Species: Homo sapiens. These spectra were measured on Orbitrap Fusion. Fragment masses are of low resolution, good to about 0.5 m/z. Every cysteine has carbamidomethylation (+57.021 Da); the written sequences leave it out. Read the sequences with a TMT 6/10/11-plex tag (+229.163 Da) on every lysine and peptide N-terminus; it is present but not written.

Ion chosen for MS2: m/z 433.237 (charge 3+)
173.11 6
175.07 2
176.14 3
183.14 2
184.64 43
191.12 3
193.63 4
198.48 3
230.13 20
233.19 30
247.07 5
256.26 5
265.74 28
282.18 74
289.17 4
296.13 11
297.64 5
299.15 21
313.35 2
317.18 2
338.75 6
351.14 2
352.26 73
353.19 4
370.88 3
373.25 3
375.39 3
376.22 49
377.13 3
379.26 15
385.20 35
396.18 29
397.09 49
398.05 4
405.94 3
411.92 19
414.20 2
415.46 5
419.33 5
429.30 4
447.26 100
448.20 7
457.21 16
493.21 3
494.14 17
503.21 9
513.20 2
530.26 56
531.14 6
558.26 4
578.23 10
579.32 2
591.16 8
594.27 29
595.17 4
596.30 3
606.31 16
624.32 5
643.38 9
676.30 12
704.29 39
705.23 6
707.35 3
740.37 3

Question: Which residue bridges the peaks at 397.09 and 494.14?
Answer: Gap of 97.05 observed, consistent with residue mass 97.05 for proline (P).

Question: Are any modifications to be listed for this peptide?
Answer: Yes. Modification entry: phosphorylation on S1 and oxidation on M5.

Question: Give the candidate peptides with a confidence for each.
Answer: S(+79.97)PPLM(+15.99)AK
How sure: almost certain, 99%
Close rivals: -

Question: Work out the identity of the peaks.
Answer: 447.26 [y2] | 397.09 [b1] | 376.22 [y1] | 704.29 [b4] | 396.18 [b2-H3PO4] | 594.27 [y3] | 494.14 [b2] | 606.31 [b4-H3PO4] | 296.13 [b3++] | 591.16 [b3] | 448.20 [y2 13C] | 705.23 [b4 13C] | 398.05 [b1 13C] | 595.17 [y3 13C] | 493.21 [b3-H3PO4] | 707.35 [y4]

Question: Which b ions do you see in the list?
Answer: b1, b2, b3 and b4.

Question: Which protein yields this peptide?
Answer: DENN domain-containing protein 4C (DENND4C, Q5VZ89), residues 741 to 747.

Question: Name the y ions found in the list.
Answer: y1, y2, y3 and y4.